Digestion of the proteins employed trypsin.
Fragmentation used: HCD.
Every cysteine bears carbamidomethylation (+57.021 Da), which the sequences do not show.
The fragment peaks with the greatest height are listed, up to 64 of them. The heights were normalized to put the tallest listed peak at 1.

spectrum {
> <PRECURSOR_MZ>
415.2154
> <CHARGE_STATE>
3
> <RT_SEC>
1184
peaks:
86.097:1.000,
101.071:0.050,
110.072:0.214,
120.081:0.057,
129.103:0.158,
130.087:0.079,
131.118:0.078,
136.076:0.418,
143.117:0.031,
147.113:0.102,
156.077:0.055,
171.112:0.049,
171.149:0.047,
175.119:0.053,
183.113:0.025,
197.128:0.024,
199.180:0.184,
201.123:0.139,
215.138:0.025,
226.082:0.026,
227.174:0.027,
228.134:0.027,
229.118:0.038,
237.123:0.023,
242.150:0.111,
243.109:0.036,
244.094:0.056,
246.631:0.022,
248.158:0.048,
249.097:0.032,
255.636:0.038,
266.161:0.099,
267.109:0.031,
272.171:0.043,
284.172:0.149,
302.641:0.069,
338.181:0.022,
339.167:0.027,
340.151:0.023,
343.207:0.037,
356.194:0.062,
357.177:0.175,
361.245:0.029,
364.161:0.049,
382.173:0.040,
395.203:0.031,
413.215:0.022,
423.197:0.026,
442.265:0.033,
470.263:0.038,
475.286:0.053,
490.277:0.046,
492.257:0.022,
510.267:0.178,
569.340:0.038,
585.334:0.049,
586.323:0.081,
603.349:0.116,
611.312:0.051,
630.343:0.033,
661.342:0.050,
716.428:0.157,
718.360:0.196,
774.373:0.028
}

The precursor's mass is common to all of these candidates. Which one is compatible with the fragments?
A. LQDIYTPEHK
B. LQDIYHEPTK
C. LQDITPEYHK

Which one? A, LQDIYTPEHK. b and y ions that find a matching peak: 10 for A, 7 for B and 6 for C.

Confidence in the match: 99%
Annotation: immonium L/I = 86.097, immonium Y = 136.076, immonium H = 110.072, y4 = 510.267, b3 = 357.177, y1-18 = 129.103, y2 = 284.172, int(DI-28) = 201.123, b2 = 242.150, y1 = 147.113, y2-18 = 266.161, y1-17 = 130.087, int(QD) = 244.094, y5 = 611.312, immonium Q = 101.071, int(PEH) = 364.161, y4^2 = 255.636, b4 = 470.263, int(DI) = 229.118, a4 = 442.265, int(EH-18) = 249.097, y3-18 = 395.203, int(EH) = 267.109, y6 = 774.373, b3-18 = 339.167, b3-17 = 340.151, y3 = 413.215, y4-18^2 = 246.631, y4-18 = 492.257